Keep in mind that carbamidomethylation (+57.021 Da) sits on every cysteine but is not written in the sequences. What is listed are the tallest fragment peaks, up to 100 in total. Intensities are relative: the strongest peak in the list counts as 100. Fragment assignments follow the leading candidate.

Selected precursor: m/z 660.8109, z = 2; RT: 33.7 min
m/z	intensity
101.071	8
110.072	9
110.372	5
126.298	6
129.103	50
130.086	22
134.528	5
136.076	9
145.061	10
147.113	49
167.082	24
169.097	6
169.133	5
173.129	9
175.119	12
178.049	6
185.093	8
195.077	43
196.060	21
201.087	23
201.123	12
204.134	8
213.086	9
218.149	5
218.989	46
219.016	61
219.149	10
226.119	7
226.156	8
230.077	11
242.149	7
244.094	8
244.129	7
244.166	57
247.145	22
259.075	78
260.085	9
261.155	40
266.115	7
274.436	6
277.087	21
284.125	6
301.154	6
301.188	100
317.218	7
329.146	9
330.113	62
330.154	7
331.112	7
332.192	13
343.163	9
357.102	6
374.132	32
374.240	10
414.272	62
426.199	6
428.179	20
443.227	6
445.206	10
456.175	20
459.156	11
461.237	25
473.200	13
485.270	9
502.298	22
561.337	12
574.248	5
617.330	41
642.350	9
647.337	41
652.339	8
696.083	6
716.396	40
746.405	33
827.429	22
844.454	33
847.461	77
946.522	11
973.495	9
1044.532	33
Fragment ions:
147.113 → y1
261.155 → y2
374.240 → y3
502.298 → y4
617.330 → y5
716.396 → y6
844.454 → y7
973.495 → y8
1044.532 → y9
277.087 → b2
129.103 → y1-18
130.086 → y1-17
244.129 → y2-17
485.270 → y4-17
827.429 → y7-17
213.086 → b2-64
259.075 → b2-18
284.125 → b3-64
330.113 → b3-18
459.156 → b4-18
329.146 → internal AEQ
343.163 → internal QVD
101.071 → Q immonium
Suggested sequence: EM(+15.99)AEQVDQLNK
Chance of being right: 99%
Next best: none close
Mods: oxidation on M2; Calculated monoisotopic mass: 1319.6027 Da; Explained intensity: 37%; Neutral mass: 1319.607 Da; Termini: one end was not made by the enzyme

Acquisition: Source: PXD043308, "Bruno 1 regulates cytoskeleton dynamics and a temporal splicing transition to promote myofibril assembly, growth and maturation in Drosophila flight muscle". The sample under study is from Drosophila melanogaster. The sample: material: flight muscle. Proteins were proteolysed with trypsin. Instrument and fragmentation method: Q Exactive HF, HCD.